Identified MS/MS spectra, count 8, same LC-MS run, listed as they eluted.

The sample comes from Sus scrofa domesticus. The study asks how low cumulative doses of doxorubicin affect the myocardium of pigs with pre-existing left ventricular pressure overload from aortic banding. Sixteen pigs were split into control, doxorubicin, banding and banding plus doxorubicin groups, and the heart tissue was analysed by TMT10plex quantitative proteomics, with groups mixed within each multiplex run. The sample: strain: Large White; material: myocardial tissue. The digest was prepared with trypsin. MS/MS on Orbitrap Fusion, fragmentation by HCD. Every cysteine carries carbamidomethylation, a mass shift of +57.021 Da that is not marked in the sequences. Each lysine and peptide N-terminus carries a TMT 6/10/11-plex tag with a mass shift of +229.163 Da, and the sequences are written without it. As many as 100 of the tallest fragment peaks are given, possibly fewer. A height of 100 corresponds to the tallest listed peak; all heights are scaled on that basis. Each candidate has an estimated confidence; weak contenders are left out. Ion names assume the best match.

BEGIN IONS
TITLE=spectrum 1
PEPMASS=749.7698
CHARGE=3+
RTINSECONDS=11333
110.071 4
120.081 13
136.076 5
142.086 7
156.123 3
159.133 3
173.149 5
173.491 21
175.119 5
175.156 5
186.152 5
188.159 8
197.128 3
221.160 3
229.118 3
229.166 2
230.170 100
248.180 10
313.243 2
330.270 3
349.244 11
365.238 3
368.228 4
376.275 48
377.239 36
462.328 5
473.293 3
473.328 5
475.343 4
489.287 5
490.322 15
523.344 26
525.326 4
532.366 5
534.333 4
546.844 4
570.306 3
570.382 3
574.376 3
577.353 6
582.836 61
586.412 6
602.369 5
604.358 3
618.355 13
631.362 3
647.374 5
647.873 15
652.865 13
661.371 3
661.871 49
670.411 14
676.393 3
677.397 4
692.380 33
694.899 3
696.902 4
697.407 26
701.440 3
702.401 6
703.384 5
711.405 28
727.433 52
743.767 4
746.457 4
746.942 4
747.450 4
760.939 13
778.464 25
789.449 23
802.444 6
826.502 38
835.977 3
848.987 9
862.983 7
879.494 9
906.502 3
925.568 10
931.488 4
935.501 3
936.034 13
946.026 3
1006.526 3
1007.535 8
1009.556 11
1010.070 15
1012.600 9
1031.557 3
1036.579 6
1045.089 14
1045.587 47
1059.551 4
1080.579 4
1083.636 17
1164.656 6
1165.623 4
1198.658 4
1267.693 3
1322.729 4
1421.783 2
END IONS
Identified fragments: F immonium at 120.081; tag ion at 230.170; a1 at 349.244; y1 at 376.275; b1 at 377.239; a2 at 462.328; int. DK at 473.293; b2 at 490.322; y2 at 523.344; b5++ at 525.326; b3 at 577.353; b6++ at 582.836; b7++ at 618.355; int. KDAS at 631.362; b8-H2O++ at 652.865; b8++ at 661.871; y3 at 670.411; b4 at 692.380; b9-H2O++ at 702.401; b9++ at 711.405; y4 at 727.433; p-H2O+++ at 743.767; b10++ at 760.939; y10++ at 778.464; b11++ at 789.449; y5 at 826.502; y11++ at 835.977; b12++ at 862.983; y12++ at 879.494; y6 at 925.568; y13++ at 936.034; y7 at 1012.600; y8 at 1083.636; b6 at 1164.656; y9 at 1198.658; b8 at 1322.729
Possible peptides:
#1 FISDKDASVVGFFK (0.99)

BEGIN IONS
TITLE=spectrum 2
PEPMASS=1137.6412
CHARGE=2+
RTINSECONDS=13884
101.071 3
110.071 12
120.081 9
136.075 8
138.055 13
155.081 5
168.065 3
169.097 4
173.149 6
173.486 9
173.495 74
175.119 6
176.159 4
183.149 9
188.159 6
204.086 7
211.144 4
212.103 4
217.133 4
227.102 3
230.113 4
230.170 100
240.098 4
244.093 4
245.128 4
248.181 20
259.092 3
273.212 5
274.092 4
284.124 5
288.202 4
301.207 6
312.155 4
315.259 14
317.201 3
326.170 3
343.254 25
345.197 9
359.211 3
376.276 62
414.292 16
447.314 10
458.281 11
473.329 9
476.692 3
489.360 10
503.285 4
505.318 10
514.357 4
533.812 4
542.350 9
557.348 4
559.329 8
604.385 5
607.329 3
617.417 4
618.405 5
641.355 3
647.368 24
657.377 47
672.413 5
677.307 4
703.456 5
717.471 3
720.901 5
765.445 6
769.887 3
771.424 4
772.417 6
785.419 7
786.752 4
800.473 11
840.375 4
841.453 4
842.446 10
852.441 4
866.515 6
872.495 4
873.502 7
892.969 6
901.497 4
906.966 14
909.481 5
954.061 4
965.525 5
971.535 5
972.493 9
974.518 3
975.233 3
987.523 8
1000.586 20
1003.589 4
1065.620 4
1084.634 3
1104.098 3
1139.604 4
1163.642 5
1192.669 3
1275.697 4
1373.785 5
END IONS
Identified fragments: Q immonium at 101.071; F immonium at 120.081; Y immonium at 136.075; tag ion at 230.170; int. PGE at 284.124; a1 at 315.259; b1 at 343.254; y1 at 376.276; b2 at 414.292; y2 at 505.318; a3 at 514.357; b3 at 542.350; y3 at 618.405; b4 at 657.377; y4 at 717.471; a6 at 873.502; b6 at 901.497; y7 at 1000.586; y8 at 1163.642; y10 at 1373.785
Possible peptides:
#1 LAQDPFPLYPGEVLEK (0.99)

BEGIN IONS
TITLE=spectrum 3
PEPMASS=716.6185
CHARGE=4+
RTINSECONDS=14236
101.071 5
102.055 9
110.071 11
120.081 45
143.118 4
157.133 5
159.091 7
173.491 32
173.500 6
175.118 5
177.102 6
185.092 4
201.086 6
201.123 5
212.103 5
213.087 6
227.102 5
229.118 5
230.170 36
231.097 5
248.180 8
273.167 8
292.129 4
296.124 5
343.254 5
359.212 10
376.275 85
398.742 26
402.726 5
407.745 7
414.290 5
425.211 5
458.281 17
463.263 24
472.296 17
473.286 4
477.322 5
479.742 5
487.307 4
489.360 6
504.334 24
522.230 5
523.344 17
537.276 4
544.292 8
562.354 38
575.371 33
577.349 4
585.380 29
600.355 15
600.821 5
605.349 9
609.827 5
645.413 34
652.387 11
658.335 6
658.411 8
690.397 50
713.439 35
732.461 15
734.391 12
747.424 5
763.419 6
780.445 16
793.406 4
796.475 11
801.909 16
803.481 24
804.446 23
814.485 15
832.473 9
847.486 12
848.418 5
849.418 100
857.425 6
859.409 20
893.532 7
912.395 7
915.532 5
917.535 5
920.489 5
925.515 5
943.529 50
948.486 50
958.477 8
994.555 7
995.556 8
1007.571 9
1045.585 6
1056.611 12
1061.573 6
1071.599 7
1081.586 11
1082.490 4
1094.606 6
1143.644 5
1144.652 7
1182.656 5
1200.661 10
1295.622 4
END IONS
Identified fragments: E immonium at 102.055; H immonium at 110.071; F immonium at 120.081; W immonium at 159.091; tag ion at 230.170; y2-NH3++ at 273.167; b1 at 343.254; y1 at 376.275; b2 at 458.281; int. PEGTH at 522.230; y2 at 562.354; a3 at 577.349; y8-H2O++ at 600.821; b3 at 605.349; y8++ at 609.827; y3-NH3 at 658.411; y4 at 732.461; b4 at 734.391; y12++ at 801.909; y5 at 847.486; b5 at 849.418; y13-H2O++ at 857.425; a6 at 920.489; b6 at 948.486; y6 at 994.555; y6 iso1 at 995.556; b7 at 1061.573; y7 at 1081.586
Possible peptides:
#1 IDFEDVIAEPEGTHSFDGIWK (0.99)
Likely also present: ELLQTELSGFLDAQK, charge 3, m/z 717.41; its peaks: b2 at 472.296; y2 at 504.334; y3 at 575.371; b3 at 585.380; y4 at 690.397; b4 at 713.439; y5 at 803.481; b5 at 814.485; b6 at 943.529; y7 at 1007.571; b7 at 1056.611; y8 at 1094.606; b8 at 1143.644; b9 at 1200.661

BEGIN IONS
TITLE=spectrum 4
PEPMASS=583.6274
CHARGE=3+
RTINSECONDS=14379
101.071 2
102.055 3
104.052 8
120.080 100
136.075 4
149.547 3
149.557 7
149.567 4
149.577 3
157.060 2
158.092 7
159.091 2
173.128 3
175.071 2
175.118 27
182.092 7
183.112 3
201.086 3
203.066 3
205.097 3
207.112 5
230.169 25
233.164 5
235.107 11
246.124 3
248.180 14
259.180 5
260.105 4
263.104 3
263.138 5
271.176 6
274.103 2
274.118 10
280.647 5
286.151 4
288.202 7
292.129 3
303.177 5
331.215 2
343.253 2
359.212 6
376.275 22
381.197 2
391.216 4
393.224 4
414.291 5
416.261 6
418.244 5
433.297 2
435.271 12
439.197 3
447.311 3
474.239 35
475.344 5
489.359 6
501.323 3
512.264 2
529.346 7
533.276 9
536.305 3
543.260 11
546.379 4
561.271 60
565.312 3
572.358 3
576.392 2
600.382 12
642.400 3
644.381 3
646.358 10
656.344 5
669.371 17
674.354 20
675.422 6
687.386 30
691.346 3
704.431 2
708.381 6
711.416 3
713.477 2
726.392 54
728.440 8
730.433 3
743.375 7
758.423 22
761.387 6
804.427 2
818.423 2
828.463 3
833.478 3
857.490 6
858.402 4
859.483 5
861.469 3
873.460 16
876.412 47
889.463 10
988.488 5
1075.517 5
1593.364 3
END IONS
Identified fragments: E immonium at 102.055; F immonium at 120.080; y1-NH3 at 158.092; int. DS-CO at 175.071; y1 at 175.118; int. DS at 203.066; int. FG at 205.097; int. SF-CO at 207.112; tag ion at 230.169; int. SF at 235.107; int. DF at 263.104; y2-NH3 at 271.176; int. FGS-H2O at 274.118; y2 at 288.202; int. FGS at 292.129; a1 at 331.215; b1 at 359.212; y3-NH3 at 418.244; y3 at 435.271; int. FGSF at 439.197; b2 at 474.239; a3 at 533.276; b3-H2O at 543.260; b3 at 561.271; y4-NH3 at 565.312; a4 at 646.358; b4-H2O at 656.344; y5 at 669.371; b4 at 674.354; y6-H2O at 708.381; y6 at 726.392; b5-H2O at 743.375; b5 at 761.387; b6-H2O at 858.402; y7 at 873.460; b6 at 876.412; y8 at 988.488; y9 at 1075.517
Possible peptides:
#1 EDSLSDFGSFFLR (0.99)

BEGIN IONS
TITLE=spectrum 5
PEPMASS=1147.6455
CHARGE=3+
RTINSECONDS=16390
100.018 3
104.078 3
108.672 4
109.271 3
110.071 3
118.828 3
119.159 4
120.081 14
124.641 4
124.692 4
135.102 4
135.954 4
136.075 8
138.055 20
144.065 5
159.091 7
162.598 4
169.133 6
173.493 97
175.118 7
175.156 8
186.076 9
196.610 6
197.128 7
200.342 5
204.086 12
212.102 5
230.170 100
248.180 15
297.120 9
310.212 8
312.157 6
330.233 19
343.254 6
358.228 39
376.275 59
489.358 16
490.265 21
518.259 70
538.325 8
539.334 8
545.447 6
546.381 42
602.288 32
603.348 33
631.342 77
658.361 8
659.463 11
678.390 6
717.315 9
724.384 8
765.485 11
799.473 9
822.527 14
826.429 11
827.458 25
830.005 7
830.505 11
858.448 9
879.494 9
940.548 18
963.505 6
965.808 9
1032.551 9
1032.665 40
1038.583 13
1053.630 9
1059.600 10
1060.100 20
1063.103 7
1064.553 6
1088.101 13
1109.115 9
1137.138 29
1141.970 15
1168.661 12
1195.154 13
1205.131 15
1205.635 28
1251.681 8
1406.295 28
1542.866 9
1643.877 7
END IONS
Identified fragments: Y immonium at 136.075; int. PV-CO at 169.133; int. PV at 197.128; tag ion at 230.170; int. LPV at 310.212; y4++ at 330.233; b1 at 358.228; y1 at 376.275; y2 at 489.358; a2 at 490.265; b2 at 518.259; int. PVLLD at 538.325; y3 at 546.381; a3 at 603.348; b3 at 631.342; y4 at 659.463; y11++ at 765.485; a5 at 799.473; y5 at 822.527; b5 at 827.458; y12++ at 830.005; y12++ iso1 at 830.505; b6 at 940.548; y7 at 1032.665; b7 at 1053.630; y18++ at 1137.138; p-NH3+++ at 1141.970; b8 at 1168.661; b19++ at 1205.131; b19++ iso1 at 1205.635
Possible peptides:
#1 QCLPVLLDVGTNNEELLRDPLYIGLK (0.99)

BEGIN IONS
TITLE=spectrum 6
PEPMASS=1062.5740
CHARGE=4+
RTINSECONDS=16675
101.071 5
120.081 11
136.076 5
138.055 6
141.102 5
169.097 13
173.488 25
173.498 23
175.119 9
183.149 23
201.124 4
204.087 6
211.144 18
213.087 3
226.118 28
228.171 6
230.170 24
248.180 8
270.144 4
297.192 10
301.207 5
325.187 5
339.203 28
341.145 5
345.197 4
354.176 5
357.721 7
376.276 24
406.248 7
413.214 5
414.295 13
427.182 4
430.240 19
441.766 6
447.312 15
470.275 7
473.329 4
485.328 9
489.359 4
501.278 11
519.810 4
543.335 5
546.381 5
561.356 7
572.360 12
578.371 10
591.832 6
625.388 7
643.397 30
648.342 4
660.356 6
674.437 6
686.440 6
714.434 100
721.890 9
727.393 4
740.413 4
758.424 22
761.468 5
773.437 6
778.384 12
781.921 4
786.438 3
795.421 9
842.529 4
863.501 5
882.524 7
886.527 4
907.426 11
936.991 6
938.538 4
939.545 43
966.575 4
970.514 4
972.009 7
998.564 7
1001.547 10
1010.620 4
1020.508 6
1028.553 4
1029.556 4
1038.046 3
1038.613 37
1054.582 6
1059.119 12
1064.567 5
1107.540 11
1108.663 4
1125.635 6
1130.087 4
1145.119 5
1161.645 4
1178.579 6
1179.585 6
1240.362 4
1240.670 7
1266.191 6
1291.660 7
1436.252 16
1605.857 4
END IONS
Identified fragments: Q immonium at 101.071; F immonium at 120.081; Y immonium at 136.076; int. AP-CO at 141.102; int. AP at 169.097; y1 at 175.119; int. PL-CO at 183.149; int. SL at 201.124; int. PL at 211.144; int. QP at 226.118; tag ion at 230.170; b1 at 301.207; int. LPN at 325.187; int. PLQ at 339.203; int. PQD at 341.145; int. QPQ at 354.176; y4-NH3 at 413.214; b2 at 414.295; y4 at 430.240; b3 at 485.328; y5 at 501.278; b4 at 572.360; b5-H2O at 625.388; b5 at 643.397; a6 at 686.440; b6 at 714.434; y7 at 778.384; b8 at 882.524; y8 at 907.426; b9 at 939.545; a10 at 1010.620; y9 at 1020.508; b10 at 1038.613; y10 at 1107.540; y21++ at 1145.119; y11 at 1178.579; y11 iso1 at 1179.585; y23++ at 1266.191; y12 at 1291.660; y26++ at 1436.252
Possible peptides:
#1 ALASAAPAGVPLQPQDLEFTRLPNGLVIASLENYAPASR (0.90)

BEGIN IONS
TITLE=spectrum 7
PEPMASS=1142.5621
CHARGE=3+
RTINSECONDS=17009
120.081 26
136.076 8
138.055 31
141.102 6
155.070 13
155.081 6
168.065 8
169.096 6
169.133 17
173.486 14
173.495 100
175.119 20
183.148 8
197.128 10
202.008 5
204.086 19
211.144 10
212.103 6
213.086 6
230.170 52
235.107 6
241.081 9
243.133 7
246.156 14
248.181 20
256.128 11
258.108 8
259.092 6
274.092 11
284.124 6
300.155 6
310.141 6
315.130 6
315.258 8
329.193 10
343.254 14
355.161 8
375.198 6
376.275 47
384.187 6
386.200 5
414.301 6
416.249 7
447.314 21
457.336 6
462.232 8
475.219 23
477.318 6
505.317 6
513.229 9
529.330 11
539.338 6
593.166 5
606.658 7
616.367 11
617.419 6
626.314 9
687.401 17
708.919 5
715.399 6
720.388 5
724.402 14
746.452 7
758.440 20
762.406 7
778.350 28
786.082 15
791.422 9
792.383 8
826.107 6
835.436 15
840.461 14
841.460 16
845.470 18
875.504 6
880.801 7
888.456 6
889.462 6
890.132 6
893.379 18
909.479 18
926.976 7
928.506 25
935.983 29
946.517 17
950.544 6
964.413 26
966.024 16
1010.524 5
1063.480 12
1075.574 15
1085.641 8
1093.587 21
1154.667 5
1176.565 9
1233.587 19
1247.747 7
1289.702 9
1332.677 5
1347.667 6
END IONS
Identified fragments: F immonium at 120.081; Y immonium at 136.076; y1 at 175.119; tag ion at 230.170; y2 at 246.156; int. PAS at 256.128; int. GAE at 258.108; int. DPA at 284.124; int. ELG at 300.155; y3 at 375.198; int. PASGA at 384.187; b1 at 416.249; y4 at 462.232; int. PVYD at 475.219; int. PASGAE at 513.229; b2 at 529.330; b3 at 616.367; b4 at 687.401; b5 at 758.440; y7 at 778.350; b6 at 845.470; y8 at 893.379; b7-H2O at 928.506; b7 at 946.517; y9 at 964.413; y10 at 1063.480; b8-H2O at 1075.574; b8 at 1093.587; y11 at 1176.565; y12 at 1233.587; b10 at 1289.702
Possible peptides:
#1 WLSAASTFPVYDPASGAELGLVADCGVSEAR (0.99)

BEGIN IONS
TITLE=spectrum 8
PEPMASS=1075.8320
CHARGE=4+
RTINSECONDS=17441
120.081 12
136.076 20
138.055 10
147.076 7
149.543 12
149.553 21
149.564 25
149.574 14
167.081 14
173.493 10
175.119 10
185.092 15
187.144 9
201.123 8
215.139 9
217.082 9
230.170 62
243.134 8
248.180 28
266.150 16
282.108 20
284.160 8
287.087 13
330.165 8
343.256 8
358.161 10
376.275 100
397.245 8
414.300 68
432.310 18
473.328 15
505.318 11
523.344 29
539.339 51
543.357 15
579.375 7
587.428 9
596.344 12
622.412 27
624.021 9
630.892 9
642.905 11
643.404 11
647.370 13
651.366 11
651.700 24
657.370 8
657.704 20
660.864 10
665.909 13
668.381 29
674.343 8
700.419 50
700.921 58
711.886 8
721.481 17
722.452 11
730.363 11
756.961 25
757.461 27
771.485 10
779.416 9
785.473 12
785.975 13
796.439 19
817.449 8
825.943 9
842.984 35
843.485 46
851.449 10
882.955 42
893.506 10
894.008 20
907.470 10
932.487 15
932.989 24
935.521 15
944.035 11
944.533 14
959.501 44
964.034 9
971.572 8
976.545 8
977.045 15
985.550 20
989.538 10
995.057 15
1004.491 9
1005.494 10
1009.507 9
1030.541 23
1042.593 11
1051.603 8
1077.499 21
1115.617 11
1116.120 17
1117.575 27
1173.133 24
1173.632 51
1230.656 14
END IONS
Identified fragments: Y immonium at 136.076; tag ion at 230.170; int. PSV-H2O at 266.150; int. PSV at 284.160; int. ISE at 330.165; int. LED at 358.161; y1 at 376.275; int. PSVI at 397.245; y2 at 539.339; b6++ at 543.357; b1 at 587.428; b8++ at 642.905; b8++ iso1 at 643.404; y3 at 668.381; b9++ at 700.419; b9++ iso1 at 700.921; b10++ at 756.961; b10++ iso1 at 757.461; y4-NH3 at 779.416; b11++ at 785.473; b11++ iso1 at 785.975; y4 at 796.439; b12++ at 842.984; b12++ iso1 at 843.485; b13++ at 893.506; b13++ iso1 at 894.008; b14-NH3++ at 935.521; b14++ at 944.035; b14++ iso1 at 944.533; y5 at 959.501; b15-H2O++ at 985.550; y6 at 1030.541; b16-NH3++ at 1042.593; b17++ at 1115.617; b17++ iso1 at 1116.120; y7 at 1117.575; b18++ at 1173.133; b18++ iso1 at 1173.632; y8 at 1230.656
Possible peptides:
#1 KIVTGQAQDLGDTTTLEDPSVISEILSAYQEYK (0.99)